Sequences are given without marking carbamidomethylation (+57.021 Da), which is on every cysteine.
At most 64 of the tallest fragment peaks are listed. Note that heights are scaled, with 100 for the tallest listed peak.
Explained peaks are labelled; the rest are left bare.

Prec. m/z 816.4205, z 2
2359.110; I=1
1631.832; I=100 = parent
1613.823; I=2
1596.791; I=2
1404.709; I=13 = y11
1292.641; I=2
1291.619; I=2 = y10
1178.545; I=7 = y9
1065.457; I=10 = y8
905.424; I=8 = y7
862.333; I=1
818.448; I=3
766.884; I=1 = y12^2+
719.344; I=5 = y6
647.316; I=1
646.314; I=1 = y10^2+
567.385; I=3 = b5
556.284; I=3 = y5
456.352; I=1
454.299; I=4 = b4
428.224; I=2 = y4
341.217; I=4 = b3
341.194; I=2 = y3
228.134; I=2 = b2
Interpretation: VQLLLCWYQSHGK
Match confidence: secure, 99%
Mods: only the fixed ones; Elemental formula: C75H114N20O19S; Calculated mass: 1630.8290 Da; Precursor mass error: -1.6 ppm; Matched intensity: 93%; Bond coverage: 10 of 12; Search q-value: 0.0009; Protein match: Tumor necrosis factor receptor superfamily member 6 (Fas, P25446); Protein's organism: Mus musculus; Residues whose order the peaks leave open: H11-K13

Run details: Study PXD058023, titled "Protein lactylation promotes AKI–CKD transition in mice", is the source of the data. The sample comes from Mus musculus. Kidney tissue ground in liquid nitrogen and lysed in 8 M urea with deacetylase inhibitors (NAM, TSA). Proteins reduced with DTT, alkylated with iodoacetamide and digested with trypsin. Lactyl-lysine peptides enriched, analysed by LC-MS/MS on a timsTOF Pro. The sample: material: kidney. Digestion was done with trypsin. Instrument of acquisition: timsTOF Pro. Where isotope peaks gave a fragment's charge, it was converted to its singly charged m/z.